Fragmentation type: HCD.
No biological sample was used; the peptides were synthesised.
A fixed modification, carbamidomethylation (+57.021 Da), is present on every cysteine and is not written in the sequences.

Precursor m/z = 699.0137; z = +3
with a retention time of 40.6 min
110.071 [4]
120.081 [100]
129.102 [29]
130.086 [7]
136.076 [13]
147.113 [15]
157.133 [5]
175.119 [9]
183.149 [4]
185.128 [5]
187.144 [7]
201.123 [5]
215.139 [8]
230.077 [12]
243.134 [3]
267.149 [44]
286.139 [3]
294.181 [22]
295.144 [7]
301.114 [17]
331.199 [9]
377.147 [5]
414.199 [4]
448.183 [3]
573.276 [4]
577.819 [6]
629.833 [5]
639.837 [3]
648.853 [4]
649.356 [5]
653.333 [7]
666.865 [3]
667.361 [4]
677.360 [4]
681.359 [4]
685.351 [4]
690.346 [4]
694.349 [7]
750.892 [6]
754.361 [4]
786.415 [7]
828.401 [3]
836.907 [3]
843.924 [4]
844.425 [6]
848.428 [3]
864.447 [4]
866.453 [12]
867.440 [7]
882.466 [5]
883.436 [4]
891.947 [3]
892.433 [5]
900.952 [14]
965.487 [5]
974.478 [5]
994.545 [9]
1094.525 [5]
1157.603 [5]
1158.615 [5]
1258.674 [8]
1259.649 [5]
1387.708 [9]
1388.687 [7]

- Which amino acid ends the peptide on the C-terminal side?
  K = lysine.

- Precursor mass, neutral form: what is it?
  Subtract 1.00728 from the m/z and multiply the result by 3: 2094.019 Da.

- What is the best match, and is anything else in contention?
  FFNDAIETYKGRPFDFK (0.99)

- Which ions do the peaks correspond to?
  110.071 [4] ?
120.081 [100] imm(F)
129.102 [29] y1-H2O
130.086 [7] y1-NH3
136.076 [13] imm(Y)
147.113 [15] y1
157.133 [5] internal-AI-CO
175.119 [9] ?
183.149 [4] ?
185.128 [5] internal-AI
187.144 [7] ?
201.123 [5] ?
215.139 [8] internal-IE-CO
230.077 [12] internal-ND
243.134 [3] internal-IE
267.149 [44] a2
286.139 [3] ?
294.181 [22] y2
295.144 [7] b2
301.114 [17] internal-NDA
331.199 [9] ?
377.147 [5] internal-FND
414.199 [4] internal-NDAI
448.183 [3] internal-FNDA
573.276 [4] ?
577.819 [6] ?
629.833 [5] y10++
639.837 [3] ?
648.853 [4] ?
649.356 [5] ?
653.333 [7] y5
666.865 [3] ?
667.361 [4] ?
677.360 [4] ?
681.359 [4] ?
685.351 [4] y11-H2O++
690.346 [4] ?
694.349 [7] y11++
750.892 [6] y12++
754.361 [4] ?
786.415 [7] y13++
828.401 [3] ?
836.907 [3] ?
843.924 [4] b14++
844.425 [6] b14++ isotope
848.428 [3] y7-H2O
864.447 [4] ?
866.453 [12] y7
867.440 [7] ?
882.466 [5] ?
883.436 [4] ?
891.947 [3] y15-H2O++
892.433 [5] b15-H2O++
900.952 [14] y15++
965.487 [5] y16-H2O++
974.478 [5] y16++
994.545 [9] y8
1094.525 [5] ?
1157.603 [5] y9
1158.615 [5] y9 isotope
1258.674 [8] y10
1259.649 [5] ?
1387.708 [9] y11
1388.687 [7] ?

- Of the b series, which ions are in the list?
  b2 and b14.